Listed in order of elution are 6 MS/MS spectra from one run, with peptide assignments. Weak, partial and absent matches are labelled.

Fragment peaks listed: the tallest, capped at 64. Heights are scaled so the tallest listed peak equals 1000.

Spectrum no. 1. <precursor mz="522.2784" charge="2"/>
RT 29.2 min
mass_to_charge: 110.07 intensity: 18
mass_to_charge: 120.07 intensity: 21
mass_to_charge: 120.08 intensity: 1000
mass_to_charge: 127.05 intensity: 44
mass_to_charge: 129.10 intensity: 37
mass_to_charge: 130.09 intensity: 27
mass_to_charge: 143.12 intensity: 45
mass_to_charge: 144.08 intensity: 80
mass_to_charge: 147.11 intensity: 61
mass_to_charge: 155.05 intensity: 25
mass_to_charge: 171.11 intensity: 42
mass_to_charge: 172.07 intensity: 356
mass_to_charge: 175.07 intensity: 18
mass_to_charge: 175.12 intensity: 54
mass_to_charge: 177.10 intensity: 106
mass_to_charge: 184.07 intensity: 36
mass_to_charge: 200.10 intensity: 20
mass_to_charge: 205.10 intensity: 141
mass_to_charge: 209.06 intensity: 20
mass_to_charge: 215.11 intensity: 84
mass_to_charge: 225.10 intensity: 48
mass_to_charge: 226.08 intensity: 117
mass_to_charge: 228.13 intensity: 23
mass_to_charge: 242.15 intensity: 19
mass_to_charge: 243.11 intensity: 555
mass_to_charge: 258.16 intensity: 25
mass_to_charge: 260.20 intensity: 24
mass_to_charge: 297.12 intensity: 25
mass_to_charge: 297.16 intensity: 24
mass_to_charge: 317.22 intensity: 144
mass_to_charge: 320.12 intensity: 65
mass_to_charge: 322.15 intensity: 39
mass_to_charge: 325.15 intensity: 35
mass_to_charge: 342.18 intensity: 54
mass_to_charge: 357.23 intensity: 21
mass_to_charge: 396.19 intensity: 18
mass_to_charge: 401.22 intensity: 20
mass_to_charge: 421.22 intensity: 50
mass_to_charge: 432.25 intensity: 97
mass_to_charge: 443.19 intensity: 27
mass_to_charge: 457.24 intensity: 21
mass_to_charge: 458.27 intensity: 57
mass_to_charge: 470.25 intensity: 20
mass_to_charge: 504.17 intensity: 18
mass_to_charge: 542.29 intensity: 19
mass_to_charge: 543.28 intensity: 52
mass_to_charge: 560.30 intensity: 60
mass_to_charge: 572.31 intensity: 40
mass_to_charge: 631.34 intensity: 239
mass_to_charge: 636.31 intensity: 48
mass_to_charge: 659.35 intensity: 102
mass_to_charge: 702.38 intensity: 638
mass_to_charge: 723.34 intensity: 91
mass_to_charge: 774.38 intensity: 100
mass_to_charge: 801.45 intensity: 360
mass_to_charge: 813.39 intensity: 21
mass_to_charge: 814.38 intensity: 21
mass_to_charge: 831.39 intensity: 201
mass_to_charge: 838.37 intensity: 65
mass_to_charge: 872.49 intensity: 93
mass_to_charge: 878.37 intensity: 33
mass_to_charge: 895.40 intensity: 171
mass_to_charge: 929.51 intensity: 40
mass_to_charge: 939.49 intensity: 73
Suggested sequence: NGAVAAQN[+0.9840]GLK, 0.99
Molecular formula: C43H74N14O16 | Backbone bonds with an ion: 10 of 10
Assignments:
y1-18 129.10
y1-17 130.09
AV-28 internal 143.12
a2 144.08
y1 147.11
b2-17 155.05
AV internal 171.11
b2 172.07
AQ internal 200.10
a3 215.11
b3-18 225.10
b3-17 226.08
GAV internal 228.13
AVA internal 242.15
b3 243.11
y2 260.20
y3 317.22
b4-17 325.15
b4 342.18
b5-17 396.19
y8(2+) 401.22
y4 432.25
y5-17 543.28
y5 560.30
y6 631.34
y7 702.38
y8 801.45
y9 872.49
y10 929.51

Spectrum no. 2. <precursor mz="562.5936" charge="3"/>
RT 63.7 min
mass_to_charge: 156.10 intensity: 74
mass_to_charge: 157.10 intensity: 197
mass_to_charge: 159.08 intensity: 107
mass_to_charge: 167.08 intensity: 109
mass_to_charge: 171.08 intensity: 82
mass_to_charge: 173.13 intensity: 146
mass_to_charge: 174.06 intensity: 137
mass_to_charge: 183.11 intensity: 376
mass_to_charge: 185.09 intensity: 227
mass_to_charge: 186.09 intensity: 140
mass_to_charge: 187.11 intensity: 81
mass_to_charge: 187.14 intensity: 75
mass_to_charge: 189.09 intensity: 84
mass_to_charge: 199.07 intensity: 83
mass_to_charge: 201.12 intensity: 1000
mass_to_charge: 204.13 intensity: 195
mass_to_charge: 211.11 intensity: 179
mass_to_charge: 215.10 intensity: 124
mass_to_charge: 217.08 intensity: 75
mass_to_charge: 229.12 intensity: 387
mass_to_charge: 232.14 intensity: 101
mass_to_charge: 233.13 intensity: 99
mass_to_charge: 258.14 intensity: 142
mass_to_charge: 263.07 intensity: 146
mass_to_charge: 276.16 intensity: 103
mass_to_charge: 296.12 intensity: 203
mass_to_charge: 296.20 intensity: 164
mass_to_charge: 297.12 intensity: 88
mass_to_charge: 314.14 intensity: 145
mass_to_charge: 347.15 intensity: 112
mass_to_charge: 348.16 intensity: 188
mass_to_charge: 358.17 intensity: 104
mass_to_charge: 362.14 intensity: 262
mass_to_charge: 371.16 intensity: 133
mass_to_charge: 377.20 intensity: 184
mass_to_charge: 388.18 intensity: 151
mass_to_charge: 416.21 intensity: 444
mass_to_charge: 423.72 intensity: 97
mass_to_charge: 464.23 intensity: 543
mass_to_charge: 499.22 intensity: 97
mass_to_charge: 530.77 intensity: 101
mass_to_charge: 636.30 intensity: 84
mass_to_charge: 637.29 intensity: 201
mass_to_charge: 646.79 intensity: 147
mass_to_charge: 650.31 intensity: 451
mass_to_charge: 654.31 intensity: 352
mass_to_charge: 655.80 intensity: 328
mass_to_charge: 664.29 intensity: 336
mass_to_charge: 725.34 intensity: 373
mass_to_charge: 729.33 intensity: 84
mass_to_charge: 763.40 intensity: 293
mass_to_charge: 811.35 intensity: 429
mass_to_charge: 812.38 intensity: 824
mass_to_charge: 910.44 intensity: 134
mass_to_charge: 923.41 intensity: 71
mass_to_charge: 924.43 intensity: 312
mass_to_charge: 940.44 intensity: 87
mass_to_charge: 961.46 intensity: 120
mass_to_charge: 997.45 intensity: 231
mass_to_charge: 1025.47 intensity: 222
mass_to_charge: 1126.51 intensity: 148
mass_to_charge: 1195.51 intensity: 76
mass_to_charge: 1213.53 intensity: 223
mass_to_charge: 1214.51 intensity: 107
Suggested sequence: EVFPSEGQSAW[+3.9949]STEK, 0.90
Molecular formula: C73H108N18O28 | Backbone bonds with an ion: 12 of 14
Assignments:
PS-28 internal 157.10
SA internal 159.08
PS-18 internal 167.08
ST-18 internal 171.08
PS internal 185.09
GQ internal 186.09
ST internal 189.09
SE-18 internal 199.07
a2 201.12
b2-18 211.11
SE internal 217.08
b2 229.12
y2-18 258.14
y2 276.16
PSE-18 internal 296.12
PSE internal 314.14
b3-18 358.17
PSEG internal 371.16
y3 377.20
y4 464.23
PSEGQ internal 499.22
y5-18 636.30
y5-17 637.29
y12-18(2+) 646.79
y5 654.31
y12(2+) 655.80
y6 725.34
y13(2+) 729.33
y7 812.38
y8-17 923.41
y8 940.44
y9 997.45
y10 1126.51
y11-18 1195.51
y11 1213.53

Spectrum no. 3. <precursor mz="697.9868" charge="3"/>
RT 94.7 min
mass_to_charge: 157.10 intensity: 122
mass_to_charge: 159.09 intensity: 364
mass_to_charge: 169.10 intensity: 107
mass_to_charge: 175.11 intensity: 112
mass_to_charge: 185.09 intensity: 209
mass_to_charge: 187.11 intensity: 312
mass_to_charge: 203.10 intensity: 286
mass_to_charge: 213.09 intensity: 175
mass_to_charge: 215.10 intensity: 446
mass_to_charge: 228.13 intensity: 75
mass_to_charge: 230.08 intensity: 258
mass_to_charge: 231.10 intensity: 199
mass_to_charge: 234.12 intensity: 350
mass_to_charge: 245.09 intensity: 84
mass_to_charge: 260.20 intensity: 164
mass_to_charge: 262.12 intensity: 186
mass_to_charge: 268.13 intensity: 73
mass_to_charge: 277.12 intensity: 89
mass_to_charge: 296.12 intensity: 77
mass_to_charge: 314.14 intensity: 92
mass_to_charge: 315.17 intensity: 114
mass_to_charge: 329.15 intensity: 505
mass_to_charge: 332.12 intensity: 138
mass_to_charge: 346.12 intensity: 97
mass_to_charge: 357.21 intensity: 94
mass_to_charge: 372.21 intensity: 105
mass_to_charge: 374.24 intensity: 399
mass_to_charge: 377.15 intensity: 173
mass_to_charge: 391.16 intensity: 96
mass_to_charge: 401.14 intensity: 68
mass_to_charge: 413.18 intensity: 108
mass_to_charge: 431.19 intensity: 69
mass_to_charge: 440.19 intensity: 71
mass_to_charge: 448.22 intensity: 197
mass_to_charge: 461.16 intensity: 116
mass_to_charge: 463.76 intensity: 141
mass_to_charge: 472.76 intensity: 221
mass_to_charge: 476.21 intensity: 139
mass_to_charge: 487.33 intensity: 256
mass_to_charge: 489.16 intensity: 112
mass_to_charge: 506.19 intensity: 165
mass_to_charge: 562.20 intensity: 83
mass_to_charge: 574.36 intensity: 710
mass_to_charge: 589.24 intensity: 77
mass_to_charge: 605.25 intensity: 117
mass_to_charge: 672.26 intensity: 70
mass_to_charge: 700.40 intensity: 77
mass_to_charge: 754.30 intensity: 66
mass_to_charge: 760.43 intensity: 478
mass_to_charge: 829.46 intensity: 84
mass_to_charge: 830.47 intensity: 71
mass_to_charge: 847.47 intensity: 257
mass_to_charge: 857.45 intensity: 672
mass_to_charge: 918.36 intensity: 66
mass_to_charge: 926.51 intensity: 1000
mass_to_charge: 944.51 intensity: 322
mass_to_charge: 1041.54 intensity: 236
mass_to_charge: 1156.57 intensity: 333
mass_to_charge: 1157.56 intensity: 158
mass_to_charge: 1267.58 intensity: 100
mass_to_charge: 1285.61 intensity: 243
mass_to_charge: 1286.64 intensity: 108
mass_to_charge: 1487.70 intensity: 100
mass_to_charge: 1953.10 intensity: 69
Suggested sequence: unassigned

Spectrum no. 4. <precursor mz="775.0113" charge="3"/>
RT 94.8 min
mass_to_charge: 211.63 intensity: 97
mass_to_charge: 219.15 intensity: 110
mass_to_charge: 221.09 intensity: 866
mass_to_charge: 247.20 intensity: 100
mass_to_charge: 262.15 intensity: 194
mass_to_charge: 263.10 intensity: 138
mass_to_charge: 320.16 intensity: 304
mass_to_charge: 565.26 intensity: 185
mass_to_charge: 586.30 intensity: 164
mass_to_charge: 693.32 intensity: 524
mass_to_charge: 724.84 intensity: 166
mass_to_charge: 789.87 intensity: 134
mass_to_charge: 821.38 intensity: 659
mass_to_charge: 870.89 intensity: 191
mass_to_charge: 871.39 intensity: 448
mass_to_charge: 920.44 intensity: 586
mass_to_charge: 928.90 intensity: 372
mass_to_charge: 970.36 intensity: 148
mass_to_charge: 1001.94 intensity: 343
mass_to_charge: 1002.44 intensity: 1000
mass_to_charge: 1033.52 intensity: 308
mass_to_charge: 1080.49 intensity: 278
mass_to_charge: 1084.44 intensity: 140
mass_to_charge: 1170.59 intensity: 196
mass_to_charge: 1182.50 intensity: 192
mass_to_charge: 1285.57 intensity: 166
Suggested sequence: unknown

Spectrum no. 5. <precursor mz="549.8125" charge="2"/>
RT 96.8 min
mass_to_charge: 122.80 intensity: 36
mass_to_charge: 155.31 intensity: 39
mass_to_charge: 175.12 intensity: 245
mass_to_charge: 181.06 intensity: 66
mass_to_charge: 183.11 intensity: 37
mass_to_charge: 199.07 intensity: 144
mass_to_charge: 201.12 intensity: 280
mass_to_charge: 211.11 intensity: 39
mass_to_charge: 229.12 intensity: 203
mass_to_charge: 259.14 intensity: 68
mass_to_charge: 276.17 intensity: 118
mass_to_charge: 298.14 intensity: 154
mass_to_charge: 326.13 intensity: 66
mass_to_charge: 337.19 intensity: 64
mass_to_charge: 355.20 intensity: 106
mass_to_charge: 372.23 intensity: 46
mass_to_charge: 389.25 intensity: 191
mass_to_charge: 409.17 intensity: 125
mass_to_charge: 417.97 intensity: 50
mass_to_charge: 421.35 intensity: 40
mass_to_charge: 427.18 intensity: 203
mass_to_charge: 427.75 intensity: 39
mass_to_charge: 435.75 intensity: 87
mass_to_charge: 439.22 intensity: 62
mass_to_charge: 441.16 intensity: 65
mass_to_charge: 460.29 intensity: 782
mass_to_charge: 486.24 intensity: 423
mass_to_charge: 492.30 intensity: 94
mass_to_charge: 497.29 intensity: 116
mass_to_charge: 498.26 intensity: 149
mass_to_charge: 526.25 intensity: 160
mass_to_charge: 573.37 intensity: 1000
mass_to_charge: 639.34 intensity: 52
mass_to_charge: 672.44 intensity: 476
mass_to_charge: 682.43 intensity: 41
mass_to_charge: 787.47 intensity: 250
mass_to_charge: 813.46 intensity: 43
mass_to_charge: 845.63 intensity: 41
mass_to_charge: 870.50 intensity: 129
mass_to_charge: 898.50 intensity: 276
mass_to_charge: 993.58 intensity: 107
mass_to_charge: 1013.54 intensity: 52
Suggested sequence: DLT[-18.0106]DVIAITR, 0.90
Molecular formula: C48H83N13O16 | Backbone bonds with an ion: 9 of 9
Assignments:
y1 175.12
T[-18.0106]D-18 internal 181.06
T[-18.0106]D internal 199.07
a2 201.12
b2-18 211.11
b2 229.12
y2-17 259.14
y2 276.17
T[-18.0106]DV internal 298.14
y3-17 372.23
y3 389.25
b4-18 409.17
b4 427.18
y8(2+) 435.75
y4 460.29
y9(2+) 492.30
a5 498.26
b5 526.25
y5 573.37
b6 639.34
y6 672.44
y7 787.47
y8 870.50

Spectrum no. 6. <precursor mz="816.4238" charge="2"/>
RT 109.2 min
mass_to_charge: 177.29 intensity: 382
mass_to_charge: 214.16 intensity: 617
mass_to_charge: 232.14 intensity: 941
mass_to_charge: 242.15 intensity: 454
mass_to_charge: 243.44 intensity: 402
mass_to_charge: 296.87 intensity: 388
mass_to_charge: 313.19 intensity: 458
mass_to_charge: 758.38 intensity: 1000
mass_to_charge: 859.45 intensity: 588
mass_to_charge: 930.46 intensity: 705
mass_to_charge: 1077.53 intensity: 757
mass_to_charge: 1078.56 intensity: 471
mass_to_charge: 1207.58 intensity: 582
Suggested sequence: QLALEFATPVNTDGR, 0.90
Molecular formula: C71H114N20O24 | Backbone bonds with an ion: 6 of 14
Assignments:
a2 214.16
y2 232.14
b2 242.15
b3 313.19
y7 758.38
y9 930.46
y10 1077.53

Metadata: The study covers Ramazzottius varieornatus and Hypsibius exemplaris. Two tardigrade species with different desiccation tolerance were compared by proteomics of their isolated storage cells, aiming to identify protein differences that could explain the tolerance disparity. Storage cells were isolated from starved adult animals of each species. Proteolytic enzyme: trypsin. Acquisition details: instrument Orbitrap Exploris 480, fragmentation HCD.